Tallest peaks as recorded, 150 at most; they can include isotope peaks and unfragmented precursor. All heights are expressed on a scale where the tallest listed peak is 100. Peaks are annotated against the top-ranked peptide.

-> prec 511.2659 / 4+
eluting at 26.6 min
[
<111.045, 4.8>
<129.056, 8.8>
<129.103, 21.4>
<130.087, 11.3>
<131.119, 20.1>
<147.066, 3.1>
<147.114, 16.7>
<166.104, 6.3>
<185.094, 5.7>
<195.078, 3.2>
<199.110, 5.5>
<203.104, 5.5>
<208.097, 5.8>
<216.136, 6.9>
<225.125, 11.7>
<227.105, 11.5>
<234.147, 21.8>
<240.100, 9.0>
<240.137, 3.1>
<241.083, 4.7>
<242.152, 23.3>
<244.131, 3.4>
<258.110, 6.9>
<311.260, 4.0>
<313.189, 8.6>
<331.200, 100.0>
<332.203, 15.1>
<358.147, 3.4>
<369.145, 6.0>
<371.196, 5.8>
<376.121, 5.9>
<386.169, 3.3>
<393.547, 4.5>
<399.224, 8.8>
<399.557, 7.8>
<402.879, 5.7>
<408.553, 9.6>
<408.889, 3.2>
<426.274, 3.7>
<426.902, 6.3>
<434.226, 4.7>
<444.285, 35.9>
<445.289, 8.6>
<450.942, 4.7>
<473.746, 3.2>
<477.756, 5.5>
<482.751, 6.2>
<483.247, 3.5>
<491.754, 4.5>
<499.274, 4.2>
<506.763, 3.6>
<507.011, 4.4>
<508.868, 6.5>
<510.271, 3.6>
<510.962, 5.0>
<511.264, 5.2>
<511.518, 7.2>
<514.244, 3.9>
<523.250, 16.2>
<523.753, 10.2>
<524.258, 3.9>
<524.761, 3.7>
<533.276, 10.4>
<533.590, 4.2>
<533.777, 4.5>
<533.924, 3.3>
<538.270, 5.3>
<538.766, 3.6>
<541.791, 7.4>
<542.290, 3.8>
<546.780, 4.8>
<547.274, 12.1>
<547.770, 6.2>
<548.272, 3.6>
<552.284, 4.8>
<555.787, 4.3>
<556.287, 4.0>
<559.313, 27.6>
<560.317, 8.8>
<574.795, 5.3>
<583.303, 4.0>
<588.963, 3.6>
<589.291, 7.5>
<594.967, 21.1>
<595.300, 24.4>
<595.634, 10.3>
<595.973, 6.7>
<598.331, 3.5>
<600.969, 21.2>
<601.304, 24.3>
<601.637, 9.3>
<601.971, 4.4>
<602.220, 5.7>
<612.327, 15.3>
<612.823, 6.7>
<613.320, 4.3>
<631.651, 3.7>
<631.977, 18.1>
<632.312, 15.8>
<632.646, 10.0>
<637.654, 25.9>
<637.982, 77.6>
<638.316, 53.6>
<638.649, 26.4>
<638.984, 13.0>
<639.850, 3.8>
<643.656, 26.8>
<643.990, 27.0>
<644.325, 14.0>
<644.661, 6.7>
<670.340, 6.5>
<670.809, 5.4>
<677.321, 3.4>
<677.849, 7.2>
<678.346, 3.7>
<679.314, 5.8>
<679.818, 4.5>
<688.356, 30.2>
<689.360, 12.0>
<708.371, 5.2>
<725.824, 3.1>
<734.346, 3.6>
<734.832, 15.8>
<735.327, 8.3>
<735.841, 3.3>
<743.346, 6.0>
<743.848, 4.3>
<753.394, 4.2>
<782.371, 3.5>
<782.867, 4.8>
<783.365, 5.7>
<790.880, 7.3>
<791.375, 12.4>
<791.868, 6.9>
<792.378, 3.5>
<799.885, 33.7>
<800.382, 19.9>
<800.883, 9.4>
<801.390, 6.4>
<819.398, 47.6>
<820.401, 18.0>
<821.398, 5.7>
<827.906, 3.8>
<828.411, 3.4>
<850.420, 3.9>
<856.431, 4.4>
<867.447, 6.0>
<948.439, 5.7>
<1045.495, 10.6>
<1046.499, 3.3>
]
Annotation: 147.114 y1, 234.147 y2, 331.200 y3, 166.104 y3^2, 444.285 y4, 559.313 y5, 688.356 y6, 819.398 y7, 948.439 y8, 1045.495 y9, 523.250 y9^2, 708.371 y12^2, 600.969 y15^3, 643.656 y16^3, 242.152 b2, 371.196 b3, 499.274 b8^2, 612.327 b10^2, 408.553 b10^3, 677.849 b11^2, 799.885 b13^2, 533.590 b13^3, 856.431 b14^2, 129.103 y1-18, 130.087 y1-17, 216.136 y2-18, 313.189 y3-18, 426.274 y4-18, 670.340 y6-18, 514.244 y9-18^2, 225.125 b2-17, 790.880 b13-18^2, 791.375 b13-17^2, 506.763 p-18^4, 507.011 p-17^4, 511.264 p^4, 185.094 int PS, 199.110 int PE-28, 227.105 int PE, 240.100 int QE-18, 258.110 int QE, 358.147 int PEM, 376.121 int MED, 386.169 int QEQ, 602.220 int PEMED, 332.203 y3+i, 408.889 b10^3+i, 445.289 y4+i, 511.518 p^4+i, 523.753 y9^2+i, 524.258 y9^2+2i, 524.761 y9^2+3i, 533.924 b13^3+i, 560.317 y5+i, 601.304 y15^3+i, 601.637 y15^3+2i, 601.971 y15^3+3i, 612.823 b10^2+i, 613.320 b10^2+2i, 643.990 y16^3+i, 644.325 y16^3+2i, 644.661 y16^3+3i, 678.346 b11^2+i, 689.360 y6+i, 800.382 b13^2+i, 800.883 b13^2+2i, 801.390 b13^2+3i, 820.401 y7+i, 821.398 y7+2i, 1046.499 y9+i
What it could be:
#1 LQEQQKKNPEMEDLPSK | confident
Elemental formula: C86H144N24O31S
Precursor error: +9.5 ppm
Share of listed intensity explained: 57%
Protein: Nuclear valosin-containing protein-like (NVL, O15381)
Position in protein: 493-509

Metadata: The biological material was derived from Homo sapiens. Proteins were cut into peptides with trypsin. Fragmentation type: HCD.